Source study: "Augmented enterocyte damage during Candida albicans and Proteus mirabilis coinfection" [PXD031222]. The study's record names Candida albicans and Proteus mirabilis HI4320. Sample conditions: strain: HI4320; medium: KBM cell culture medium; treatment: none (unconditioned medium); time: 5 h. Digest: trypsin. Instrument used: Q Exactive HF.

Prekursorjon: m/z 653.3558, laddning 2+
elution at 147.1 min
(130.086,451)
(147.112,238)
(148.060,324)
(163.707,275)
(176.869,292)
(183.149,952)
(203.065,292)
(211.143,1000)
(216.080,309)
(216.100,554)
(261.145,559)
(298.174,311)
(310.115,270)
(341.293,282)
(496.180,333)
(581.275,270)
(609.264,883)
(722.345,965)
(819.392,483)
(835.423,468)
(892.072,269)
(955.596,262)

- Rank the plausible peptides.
  GDHADLIIPIIE (very high, 99%)

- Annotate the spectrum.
  148.060 y1; 261.145 y2; 310.115 b3; 496.180 b5; 609.264 b6; 722.345 b7; 835.423 b8

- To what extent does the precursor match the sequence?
  We calculate m/z 653.3561, so the error is -0.4 ppm.

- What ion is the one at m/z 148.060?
  The ion at m/z 148.060 is y1, corresponding to the last residue (E), charge 1+.